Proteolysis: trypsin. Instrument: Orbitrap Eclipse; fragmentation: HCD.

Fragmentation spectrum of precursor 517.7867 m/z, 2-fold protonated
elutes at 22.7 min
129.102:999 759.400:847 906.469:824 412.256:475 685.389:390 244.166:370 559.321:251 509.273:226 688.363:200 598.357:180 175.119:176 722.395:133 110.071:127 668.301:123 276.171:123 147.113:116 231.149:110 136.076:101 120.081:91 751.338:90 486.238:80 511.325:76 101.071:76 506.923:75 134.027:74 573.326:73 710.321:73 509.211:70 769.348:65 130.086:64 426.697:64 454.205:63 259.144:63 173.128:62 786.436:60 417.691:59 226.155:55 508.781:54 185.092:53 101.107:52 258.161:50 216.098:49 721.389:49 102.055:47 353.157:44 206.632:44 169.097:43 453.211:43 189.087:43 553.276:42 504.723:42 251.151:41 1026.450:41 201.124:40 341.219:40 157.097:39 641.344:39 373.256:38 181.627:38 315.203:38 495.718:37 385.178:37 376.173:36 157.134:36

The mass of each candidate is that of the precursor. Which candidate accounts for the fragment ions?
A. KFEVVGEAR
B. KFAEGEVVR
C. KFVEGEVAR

Candidate B: KFAEGEVVR. In terms of matched b and y ions, the counts are 4 for A, 7 for B and 4 for C.

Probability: 0.99
Peak identities: 101.107 (a1), 102.055 (E immonium), 120.081 (F immonium), 175.119 (y1), 258.161 (b2-H2O), 259.144 (b2-NH3), 276.171 (b2), 373.256 (y3), 508.781 (prec-H2O^2), 509.273 (prec-NH3^2), 559.321 (y5), 688.363 (y6), 759.400 (y7), 906.469 (y8)